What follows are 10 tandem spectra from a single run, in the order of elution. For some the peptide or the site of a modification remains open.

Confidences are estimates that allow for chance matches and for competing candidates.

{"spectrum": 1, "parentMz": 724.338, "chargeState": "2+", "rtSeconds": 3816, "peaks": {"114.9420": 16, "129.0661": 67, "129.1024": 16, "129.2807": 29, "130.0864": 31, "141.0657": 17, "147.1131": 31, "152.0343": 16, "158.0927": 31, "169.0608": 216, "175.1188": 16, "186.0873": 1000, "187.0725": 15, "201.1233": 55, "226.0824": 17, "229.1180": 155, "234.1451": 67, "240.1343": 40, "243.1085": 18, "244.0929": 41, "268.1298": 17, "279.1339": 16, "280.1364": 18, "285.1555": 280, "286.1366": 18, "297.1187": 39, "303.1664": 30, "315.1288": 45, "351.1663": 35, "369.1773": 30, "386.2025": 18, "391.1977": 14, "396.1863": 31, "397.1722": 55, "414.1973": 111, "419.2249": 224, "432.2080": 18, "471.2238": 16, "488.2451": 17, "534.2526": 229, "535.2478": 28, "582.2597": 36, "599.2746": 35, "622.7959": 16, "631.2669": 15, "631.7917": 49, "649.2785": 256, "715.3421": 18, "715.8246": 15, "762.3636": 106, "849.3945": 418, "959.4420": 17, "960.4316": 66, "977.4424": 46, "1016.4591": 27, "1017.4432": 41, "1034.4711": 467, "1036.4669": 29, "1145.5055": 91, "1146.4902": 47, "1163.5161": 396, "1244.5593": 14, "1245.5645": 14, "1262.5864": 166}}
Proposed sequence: unassigned
Observed mass: 1446.661 Da

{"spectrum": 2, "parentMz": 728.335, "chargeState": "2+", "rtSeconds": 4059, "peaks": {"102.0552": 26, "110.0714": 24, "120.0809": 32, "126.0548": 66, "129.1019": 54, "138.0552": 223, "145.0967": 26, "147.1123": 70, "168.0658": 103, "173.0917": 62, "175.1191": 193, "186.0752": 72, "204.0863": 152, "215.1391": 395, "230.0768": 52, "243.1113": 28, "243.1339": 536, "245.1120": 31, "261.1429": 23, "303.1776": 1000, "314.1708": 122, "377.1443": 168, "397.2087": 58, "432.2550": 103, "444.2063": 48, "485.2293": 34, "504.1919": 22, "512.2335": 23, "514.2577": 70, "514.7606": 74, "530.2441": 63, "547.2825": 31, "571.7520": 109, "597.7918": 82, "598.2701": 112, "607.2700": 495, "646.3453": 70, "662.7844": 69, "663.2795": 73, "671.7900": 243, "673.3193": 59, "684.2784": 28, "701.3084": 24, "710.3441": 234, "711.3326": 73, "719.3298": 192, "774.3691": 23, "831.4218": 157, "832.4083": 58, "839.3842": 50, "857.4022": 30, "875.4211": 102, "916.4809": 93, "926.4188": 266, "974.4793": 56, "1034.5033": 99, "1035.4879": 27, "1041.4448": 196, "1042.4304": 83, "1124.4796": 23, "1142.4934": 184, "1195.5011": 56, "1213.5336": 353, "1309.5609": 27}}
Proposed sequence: LEATDSEYDREK, 0.99
Theoretical neutral mass: 1454.6525 Da
Observed mass: 1454.655 Da
Cleavage: one end was not made by the enzyme
Ion assignments:
| m/z | ion |
|---|---|
| 147.11 | y1+ |
| 432.26 | y3+ |
| 547.28 | y4+ |
| 710.34 | y5+ |
| 839.38 | y6+ |
| 926.42 | y7+ |
| 1041.44 | y8+ |
| 1142.49 | y9+ |
| 571.75 | y9++ |
| 1213.53 | y10+ |
| 607.27 | y10++ |
| 671.79 | y11++ |
| 243.13 | b2+ |
| 314.17 | b3+ |
| 530.24 | b5+ |
| 1309.56 | b11+ |
| 129.10 | y1-H2O+ |
| 1124.48 | y9-H2O+ |
| 662.78 | y11-H2O++ |
| 663.28 | y11-NH3++ |
| 397.21 | b4-H2O+ |
| 512.23 | b5-H2O+ |
| 215.14 | a2+ |
| 719.33 | parent-H2O++ |
| 145.10 | AT-CO internal |
| 173.09 | AT internal |
| 102.06 | Imm-E |

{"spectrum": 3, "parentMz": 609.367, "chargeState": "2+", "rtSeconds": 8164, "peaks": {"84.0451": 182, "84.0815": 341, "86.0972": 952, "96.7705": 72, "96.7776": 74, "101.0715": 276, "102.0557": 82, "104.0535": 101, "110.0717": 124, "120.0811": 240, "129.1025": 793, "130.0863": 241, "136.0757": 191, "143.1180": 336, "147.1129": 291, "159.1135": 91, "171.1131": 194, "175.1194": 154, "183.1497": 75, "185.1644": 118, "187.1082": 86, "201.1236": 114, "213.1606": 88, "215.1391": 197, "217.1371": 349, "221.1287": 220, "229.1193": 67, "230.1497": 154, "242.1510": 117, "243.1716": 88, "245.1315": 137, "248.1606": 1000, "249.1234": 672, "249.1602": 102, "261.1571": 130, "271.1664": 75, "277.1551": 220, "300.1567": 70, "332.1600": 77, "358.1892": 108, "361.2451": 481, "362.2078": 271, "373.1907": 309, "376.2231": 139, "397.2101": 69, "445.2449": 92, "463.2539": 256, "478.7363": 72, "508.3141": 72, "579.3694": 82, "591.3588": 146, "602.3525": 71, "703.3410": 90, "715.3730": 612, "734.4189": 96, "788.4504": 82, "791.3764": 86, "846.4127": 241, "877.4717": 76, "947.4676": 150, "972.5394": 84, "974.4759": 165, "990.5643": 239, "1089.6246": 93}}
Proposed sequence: KVLDQAFGIVK, 0.85
Theoretical neutral mass: 1216.7180 Da
Observed mass: 1216.719 Da
Cleavage: one end was not made by the enzyme
Ion assignments:
| m/z | ion |
|---|---|
| 147.11 | y1+ |
| 877.47 | y8+ |
| 990.56 | y9+ |
| 1089.62 | y10+ |
| 972.54 | b9+ |
| 129.10 | y1-H2O+ |
| 130.09 | y1-NH3+ |
| 84.05 | Imm-Q-NH3 |
| 84.08 | Imm-K-NH3 |
| 86.10 | Imm-L/I |
| 101.07 | Imm-Q |
| 120.08 | Imm-F |

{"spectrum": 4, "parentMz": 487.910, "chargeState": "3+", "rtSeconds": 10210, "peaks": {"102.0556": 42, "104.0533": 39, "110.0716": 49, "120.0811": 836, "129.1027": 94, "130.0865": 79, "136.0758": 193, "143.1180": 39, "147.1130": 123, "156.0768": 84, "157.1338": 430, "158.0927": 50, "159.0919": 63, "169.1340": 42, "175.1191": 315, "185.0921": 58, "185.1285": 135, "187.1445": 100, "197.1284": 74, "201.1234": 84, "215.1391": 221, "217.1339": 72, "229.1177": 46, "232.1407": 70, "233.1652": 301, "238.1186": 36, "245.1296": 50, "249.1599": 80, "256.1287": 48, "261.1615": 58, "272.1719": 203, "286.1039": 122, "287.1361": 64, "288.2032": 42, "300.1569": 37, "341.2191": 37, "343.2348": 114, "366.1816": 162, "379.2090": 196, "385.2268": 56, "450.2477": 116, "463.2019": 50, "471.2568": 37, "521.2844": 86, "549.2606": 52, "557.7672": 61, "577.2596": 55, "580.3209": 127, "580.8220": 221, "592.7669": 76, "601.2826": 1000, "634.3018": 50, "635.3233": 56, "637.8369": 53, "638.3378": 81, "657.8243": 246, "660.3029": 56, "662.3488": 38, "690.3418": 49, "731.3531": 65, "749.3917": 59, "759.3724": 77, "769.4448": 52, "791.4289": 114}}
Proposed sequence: FLSNTELNAAFGR plus a sodium ion in place of a proton (+21.982 Da), site not determined, 0.90
Observed mass: 1460.708 Da
Ion assignments:
| m/z | ion |
|---|---|
| 175.12 | y1+ |
| 232.14 | y2+ |
| 379.21 | y3+ |
| 450.25 | y4+ |
| 521.28 | y5+ |
| 635.32 | y6+ |
| 557.77 | y10++ |
| 601.28 | y11++ |
| 657.82 | y12++ |
| 261.16 | b2+ |
| 158.09 | y1-NH3+ |
| 592.77 | y11-NH3++ |
| 233.17 | a2+ |
| 201.12 | LS internal |
| 120.08 | Imm-F |

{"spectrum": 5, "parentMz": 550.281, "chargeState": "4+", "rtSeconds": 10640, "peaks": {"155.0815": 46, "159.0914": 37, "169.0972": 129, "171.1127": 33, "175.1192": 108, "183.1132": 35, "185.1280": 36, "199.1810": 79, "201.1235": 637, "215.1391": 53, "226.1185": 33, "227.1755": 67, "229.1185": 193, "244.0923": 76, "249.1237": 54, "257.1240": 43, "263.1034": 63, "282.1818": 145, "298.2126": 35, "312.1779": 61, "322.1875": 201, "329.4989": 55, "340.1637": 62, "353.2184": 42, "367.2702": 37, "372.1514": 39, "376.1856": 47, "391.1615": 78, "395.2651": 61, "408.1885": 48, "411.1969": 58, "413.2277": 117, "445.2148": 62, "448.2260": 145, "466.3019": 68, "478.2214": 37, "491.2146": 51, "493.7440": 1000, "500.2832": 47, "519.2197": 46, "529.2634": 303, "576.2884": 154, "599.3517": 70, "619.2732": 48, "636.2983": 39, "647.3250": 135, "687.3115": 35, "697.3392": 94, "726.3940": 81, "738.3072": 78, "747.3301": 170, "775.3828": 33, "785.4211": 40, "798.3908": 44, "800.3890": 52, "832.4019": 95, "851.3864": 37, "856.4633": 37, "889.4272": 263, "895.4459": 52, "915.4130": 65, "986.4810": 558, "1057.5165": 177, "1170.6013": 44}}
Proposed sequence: no peptide assigned
Observed mass: 2197.095 Da

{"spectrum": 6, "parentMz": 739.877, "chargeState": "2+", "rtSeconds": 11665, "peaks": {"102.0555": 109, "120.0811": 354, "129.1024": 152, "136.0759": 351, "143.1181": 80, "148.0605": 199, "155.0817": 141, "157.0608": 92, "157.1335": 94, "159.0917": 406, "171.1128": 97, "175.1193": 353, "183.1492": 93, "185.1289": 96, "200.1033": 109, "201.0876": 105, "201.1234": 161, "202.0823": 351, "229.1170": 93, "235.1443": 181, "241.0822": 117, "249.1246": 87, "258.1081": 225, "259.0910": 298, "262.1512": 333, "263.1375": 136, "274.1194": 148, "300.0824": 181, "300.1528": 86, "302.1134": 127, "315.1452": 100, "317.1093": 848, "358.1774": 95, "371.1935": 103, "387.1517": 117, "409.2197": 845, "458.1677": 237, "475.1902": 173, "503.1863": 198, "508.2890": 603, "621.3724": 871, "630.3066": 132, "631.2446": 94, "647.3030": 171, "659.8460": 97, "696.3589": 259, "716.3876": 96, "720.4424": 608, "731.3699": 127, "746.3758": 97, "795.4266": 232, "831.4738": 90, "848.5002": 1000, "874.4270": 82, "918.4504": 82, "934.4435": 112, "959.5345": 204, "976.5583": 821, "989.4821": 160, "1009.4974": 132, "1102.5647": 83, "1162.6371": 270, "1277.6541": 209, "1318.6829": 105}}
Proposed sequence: TND(cam)WGQVLVFSR, 0.65
Observed mass: 1477.739 Da
Ion assignments:
| m/z | ion |
|---|---|
| 175.12 | y1+ |
| 262.15 | y2+ |
| 409.22 | y3+ |
| 508.29 | y4+ |
| 621.37 | y5+ |
| 720.44 | y6+ |
| 848.50 | y7+ |
| 631.24 | b5+ |
| 831.47 | y7-NH3+ |
| 120.08 | Imm-F |
| 159.09 | Imm-W |

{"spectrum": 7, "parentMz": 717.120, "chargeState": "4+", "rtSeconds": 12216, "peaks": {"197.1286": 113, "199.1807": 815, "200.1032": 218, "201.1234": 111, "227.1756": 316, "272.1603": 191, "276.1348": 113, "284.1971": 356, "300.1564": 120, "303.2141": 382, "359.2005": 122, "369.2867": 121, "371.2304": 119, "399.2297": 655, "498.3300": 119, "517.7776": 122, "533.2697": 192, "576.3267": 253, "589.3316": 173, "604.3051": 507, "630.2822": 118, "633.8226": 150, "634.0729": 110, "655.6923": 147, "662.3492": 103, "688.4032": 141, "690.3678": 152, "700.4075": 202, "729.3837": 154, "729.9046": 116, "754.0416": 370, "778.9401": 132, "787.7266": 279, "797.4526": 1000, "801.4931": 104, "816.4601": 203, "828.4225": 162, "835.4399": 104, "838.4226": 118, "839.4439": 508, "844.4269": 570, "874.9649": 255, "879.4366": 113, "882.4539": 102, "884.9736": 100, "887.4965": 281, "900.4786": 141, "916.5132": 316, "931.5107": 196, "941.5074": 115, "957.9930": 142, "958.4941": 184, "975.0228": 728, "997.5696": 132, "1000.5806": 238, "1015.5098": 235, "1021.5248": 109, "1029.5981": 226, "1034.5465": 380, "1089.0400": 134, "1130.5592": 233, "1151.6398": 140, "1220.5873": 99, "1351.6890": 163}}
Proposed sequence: IIGIMC(cam)FDDGGEVDDKVIAVLADDKR selected as M+1, 0.90
Theoretical neutral mass: 2863.4096 Da
Observed mass: 2864.451 Da (M+1 peak)
Ion assignments:
| m/z | ion |
|---|---|
| 303.21 | y2+ |
| 533.27 | y4+ |
| 604.31 | y5+ |
| 359.20 | y6++ |
| 816.46 | y7+ |
| 887.50 | y8+ |
| 1000.58 | y9+ |
| 778.94 | y14++ |
| 900.48 | y17++ |
| 957.99 | y18++ |
| 1015.51 | y19++ |
| 1089.04 | y20++ |
| 227.18 | b2+ |
| 284.20 | b3+ |
| 199.18 | a2+ |
| 300.16 | LAD internal |
| 958.49 | y18++ isotope |

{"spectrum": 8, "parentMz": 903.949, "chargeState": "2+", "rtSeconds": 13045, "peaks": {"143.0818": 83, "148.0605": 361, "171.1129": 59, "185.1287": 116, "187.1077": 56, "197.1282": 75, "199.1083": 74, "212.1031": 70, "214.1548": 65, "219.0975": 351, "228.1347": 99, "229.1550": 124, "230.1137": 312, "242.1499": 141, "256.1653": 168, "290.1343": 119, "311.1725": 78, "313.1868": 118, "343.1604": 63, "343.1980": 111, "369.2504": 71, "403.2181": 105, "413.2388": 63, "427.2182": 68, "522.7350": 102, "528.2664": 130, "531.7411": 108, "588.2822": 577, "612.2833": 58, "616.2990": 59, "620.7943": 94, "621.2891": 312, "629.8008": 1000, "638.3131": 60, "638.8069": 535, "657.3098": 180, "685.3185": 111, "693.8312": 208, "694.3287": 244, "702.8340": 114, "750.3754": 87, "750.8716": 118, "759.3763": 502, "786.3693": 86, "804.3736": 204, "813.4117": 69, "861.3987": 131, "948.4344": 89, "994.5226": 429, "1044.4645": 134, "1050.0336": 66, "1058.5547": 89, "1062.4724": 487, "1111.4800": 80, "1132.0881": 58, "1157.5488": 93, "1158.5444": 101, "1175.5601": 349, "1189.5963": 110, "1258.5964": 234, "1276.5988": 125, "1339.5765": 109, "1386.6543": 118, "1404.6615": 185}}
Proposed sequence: TPTLDEFGSNLTQLAAE, 0.95
Theoretical neutral mass: 1805.8683 Da
Observed mass: 1805.883 Da
Cleavage: one end was not made by the enzyme
Ion assignments:
| m/z | ion |
|---|---|
| 148.06 | y1+ |
| 219.10 | y2+ |
| 290.13 | y3+ |
| 403.22 | y4+ |
| 199.11 | b2+ |
| 413.24 | b4+ |
| 528.27 | b5+ |
| 657.31 | b6+ |
| 804.37 | b7+ |
| 861.40 | b8+ |
| 948.43 | b9+ |
| 1062.47 | b10+ |
| 1175.56 | b11+ |
| 1276.60 | b12+ |
| 1404.66 | b13+ |
| 786.37 | b7-H2O+ |
| 1044.46 | b10-H2O+ |
| 1157.55 | b11-H2O+ |
| 1258.60 | b12-H2O+ |
| 1386.65 | b13-H2O+ |
| 171.11 | a2+ |
| 256.17 | LAA internal |
| 313.19 | QLA internal |
| 343.20 | LTQ internal |
| 427.22 | PTLD internal |
| 1158.54 | b11-H2O+ isotope |

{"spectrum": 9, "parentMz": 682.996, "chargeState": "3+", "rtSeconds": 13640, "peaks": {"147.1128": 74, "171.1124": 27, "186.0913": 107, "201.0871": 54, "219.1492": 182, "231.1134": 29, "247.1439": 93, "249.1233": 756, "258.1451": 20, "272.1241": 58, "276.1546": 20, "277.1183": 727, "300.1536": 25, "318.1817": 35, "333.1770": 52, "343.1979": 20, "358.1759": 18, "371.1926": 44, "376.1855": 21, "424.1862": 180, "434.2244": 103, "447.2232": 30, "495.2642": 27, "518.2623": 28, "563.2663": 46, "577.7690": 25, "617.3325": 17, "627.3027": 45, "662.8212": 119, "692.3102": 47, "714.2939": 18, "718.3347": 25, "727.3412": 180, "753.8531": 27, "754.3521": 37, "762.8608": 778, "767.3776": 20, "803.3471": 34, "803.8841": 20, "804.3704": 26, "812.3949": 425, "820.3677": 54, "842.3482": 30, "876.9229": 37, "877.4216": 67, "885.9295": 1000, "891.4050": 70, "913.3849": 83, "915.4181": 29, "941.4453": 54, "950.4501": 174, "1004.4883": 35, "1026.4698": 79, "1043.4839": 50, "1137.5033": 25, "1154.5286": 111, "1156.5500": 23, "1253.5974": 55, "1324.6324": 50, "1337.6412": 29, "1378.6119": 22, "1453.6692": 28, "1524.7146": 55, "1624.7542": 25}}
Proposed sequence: unassigned
Observed mass: 2045.966 Da

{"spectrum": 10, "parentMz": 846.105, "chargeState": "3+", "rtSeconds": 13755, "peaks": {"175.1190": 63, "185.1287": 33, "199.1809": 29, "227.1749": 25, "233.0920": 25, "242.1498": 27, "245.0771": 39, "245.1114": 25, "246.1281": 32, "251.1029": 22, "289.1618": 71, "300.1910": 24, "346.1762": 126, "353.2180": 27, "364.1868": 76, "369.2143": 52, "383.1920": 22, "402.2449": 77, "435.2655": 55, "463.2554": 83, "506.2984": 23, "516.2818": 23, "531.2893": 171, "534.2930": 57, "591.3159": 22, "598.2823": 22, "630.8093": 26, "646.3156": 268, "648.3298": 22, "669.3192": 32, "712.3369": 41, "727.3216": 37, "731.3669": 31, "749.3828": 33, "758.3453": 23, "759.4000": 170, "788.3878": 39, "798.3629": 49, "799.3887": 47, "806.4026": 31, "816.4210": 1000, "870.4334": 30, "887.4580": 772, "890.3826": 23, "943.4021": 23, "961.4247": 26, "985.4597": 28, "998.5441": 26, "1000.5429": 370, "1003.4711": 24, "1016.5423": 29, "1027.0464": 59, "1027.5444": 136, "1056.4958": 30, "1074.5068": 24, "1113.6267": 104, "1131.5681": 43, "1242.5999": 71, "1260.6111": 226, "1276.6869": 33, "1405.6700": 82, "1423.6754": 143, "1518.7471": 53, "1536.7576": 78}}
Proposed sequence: YSLVAGGTGPLDEYLIAGLDEINR, 0.99
Theoretical neutral mass: 2535.2857 Da
Observed mass: 2535.293 Da
Cleavage: one end was not made by the enzyme
Ion assignments:
| m/z | ion |
|---|---|
| 175.12 | y1+ |
| 289.16 | y2+ |
| 402.24 | y3+ |
| 531.29 | y4+ |
| 646.32 | y5+ |
| 759.40 | y6+ |
| 816.42 | y7+ |
| 887.46 | y8+ |
| 1000.54 | y9+ |
| 1113.63 | y10+ |
| 1276.69 | y11+ |
| 251.10 | b2+ |
| 364.19 | b3+ |
| 463.26 | b4+ |
| 534.29 | b5+ |
| 591.32 | b6+ |
| 648.33 | b7+ |
| 749.38 | b8+ |
| 806.40 | b9+ |
| 1016.54 | b11+ |
| 1131.57 | b12+ |
| 1260.61 | b13+ |
| 1423.68 | b14+ |
| 1536.76 | b15+ |
| 799.39 | y7-NH3+ |
| 870.43 | y8-NH3+ |
| 233.09 | b2-H2O+ |
| 346.18 | b3-H2O+ |
| 516.28 | b5-H2O+ |
| 731.37 | b8-H2O+ |
| 788.39 | b9-H2O+ |
| 1242.60 | b13-H2O+ |
| 1405.67 | b14-H2O+ |
| 1518.75 | b15-H2O+ |
| 506.30 | a5+ |
| 185.13 | IA internal |
| 199.18 | LI-CO internal |
| 227.17 | LI internal |
| 242.15 | IAG internal |
| 245.08 | DE internal |
| 300.19 | SLV internal |
| 369.21 | TGPL internal |
| 383.19 | GPLD internal |

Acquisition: enzyme=trypsin. The spectra come from Q Exactive, and fragmentation was by HCD.